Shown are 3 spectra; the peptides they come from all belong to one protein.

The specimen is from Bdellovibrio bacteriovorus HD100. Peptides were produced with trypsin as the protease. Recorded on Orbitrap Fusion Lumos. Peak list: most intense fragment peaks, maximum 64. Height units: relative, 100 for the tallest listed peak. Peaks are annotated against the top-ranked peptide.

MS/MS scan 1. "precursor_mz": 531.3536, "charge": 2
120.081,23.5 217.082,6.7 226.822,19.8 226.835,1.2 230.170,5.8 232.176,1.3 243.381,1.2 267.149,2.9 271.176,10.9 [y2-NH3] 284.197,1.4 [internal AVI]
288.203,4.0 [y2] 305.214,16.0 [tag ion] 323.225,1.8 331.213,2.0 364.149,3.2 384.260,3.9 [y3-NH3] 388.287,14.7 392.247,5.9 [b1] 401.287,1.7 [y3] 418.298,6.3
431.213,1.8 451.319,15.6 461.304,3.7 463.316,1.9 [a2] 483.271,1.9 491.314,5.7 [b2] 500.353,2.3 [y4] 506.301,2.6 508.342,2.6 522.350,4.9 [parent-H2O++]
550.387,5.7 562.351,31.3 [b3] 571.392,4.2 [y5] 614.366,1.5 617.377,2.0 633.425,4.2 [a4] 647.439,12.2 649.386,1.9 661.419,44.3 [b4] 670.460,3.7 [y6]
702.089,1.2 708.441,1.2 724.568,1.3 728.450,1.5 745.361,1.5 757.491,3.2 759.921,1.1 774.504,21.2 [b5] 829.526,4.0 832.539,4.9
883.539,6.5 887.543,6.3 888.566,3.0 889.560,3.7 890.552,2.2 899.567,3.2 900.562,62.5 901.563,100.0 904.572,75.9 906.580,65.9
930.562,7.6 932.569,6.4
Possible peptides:
* (tmtpro)-SVAVILR | 0.98

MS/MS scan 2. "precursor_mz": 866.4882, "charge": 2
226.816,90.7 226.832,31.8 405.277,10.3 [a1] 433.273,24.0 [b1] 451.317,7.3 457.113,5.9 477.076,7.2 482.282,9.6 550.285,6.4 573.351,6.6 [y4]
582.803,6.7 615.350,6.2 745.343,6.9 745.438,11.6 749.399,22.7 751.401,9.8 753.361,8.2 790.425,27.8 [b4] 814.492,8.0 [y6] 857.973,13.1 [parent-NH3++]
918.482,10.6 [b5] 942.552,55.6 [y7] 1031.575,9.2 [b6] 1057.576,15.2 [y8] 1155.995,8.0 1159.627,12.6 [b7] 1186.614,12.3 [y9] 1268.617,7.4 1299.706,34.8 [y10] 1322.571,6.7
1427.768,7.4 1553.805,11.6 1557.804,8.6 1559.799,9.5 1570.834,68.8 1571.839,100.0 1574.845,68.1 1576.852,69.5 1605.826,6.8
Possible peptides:
* (tmtpro)-QLEDQLQWLVR | 0.99

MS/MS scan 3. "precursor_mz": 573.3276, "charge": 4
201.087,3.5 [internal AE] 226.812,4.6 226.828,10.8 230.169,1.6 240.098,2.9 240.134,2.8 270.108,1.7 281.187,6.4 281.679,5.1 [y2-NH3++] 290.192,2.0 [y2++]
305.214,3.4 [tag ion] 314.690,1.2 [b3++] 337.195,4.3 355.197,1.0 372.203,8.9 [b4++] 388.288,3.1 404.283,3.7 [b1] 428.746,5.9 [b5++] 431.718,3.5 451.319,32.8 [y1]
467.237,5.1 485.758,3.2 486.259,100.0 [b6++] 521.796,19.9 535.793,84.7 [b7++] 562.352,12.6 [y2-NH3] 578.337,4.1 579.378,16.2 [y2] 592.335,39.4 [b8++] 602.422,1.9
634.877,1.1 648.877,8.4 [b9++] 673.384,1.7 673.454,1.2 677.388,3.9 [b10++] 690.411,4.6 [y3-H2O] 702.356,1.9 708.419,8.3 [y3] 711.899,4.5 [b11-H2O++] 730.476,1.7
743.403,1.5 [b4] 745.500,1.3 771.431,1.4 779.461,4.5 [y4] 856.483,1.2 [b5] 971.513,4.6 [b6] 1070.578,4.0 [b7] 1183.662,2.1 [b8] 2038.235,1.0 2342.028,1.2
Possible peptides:
* (tmtpro)-VHSDLDVLLGSAAEQK(tmtpro) | 0.99

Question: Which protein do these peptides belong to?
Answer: Recombinase (Bd2271, Q6MKV6).

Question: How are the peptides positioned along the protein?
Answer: VHSDLDVLLGSAAEQK (21-36), QLEDQLQWLVR (37-47), SVAVILR (90-96).

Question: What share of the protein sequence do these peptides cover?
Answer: Covered residues: 34/696 (5%).